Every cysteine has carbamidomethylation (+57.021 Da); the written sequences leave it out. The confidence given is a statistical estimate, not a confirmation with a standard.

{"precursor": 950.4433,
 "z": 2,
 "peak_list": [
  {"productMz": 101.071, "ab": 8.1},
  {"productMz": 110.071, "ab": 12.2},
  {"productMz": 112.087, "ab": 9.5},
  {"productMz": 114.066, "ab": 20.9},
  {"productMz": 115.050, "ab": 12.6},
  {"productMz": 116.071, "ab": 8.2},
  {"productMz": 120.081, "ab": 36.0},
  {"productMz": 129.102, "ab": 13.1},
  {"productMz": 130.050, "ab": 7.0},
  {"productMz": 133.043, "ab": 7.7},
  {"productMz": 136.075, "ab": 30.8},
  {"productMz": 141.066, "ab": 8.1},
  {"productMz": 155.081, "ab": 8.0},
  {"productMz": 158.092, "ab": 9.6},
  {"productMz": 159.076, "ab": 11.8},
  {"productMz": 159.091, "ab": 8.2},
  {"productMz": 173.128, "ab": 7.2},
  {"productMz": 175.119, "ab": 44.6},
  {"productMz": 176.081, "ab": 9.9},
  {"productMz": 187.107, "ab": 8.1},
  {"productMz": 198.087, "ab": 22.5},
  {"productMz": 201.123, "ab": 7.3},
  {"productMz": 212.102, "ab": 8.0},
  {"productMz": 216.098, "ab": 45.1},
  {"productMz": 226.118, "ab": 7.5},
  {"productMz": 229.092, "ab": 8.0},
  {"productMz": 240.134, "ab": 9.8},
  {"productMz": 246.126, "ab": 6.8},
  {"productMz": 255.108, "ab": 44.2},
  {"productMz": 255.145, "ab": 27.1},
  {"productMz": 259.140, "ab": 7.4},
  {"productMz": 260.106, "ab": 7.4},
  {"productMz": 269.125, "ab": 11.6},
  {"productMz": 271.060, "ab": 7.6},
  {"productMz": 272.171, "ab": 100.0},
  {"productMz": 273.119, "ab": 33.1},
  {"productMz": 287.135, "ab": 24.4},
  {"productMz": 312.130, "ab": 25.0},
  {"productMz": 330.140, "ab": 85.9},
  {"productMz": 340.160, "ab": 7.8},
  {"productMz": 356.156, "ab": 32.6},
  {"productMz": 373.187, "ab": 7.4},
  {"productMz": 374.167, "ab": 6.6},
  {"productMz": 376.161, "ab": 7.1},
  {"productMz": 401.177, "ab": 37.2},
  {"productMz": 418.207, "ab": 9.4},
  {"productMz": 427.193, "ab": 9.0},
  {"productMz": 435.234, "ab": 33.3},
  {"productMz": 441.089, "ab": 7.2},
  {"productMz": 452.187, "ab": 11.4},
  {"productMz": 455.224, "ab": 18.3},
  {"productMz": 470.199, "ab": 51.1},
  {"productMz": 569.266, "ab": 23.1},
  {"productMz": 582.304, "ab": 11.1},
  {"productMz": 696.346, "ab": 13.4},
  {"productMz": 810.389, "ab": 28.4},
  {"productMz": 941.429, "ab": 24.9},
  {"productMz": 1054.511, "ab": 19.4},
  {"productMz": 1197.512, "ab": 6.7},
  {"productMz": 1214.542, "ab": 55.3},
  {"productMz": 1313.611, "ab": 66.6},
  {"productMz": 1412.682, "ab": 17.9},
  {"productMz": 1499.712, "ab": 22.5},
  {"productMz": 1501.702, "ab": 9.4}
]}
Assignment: [+43.0058]-ATGGASVVCLMNNFYPR
Assignment confidence: 90%
Modified residues: carbamylation on the N-terminus
Calculated monoisotopic mass: 1898.8767 Da
Intensity explained: 79%
Bonds covered: 16 of 16
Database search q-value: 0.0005
Observed mass: 1898.872 Da
Order taken from the database: none
Peak annotations: 175.119 (y1), 272.171 (y2), 435.234 (y3), 582.304 (y4), 696.346 (y5), 810.389 (y6), 941.429 (y7), 1054.511 (y8), 1214.542 (y9), 1313.611 (y10), 1412.682 (y11), 1499.712 (y12), 115.050 (b1), 216.098 (b2), 273.119 (b3), 330.140 (b4), 401.177 (b5), 158.092 (y1-NH3), 255.145 (y2-NH3), 418.207 (y3-NH3), 1197.512 (y9-NH3), 198.087 (b2-H2O), 255.108 (b3-H2O), 312.130 (b4-H2O), 470.199 (b6-H2O), 569.266 (b7-H2O), 141.066 (int(TG-H2O)), 159.076 (int(TG)), 187.107 (int(SV)), 229.092 (int(NN)), 260.106 (int(VC)), 287.135 (int(TGGA)), 373.187 (int(VCL)), 376.161 (int(NNF)), 112.087 (R-NH3 immonium), 120.081 (F immonium), 133.043 (C(cam) immonium), 136.075 (Y immonium)

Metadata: Material from Rattus norvegicus was analysed. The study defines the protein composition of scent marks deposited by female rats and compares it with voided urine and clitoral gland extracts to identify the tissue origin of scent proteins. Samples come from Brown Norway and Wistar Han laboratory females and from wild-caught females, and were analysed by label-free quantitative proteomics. The sample: method: nanoLC-MS/MS, data-dependent acquisition, label-free. The digesting enzyme was trypsin.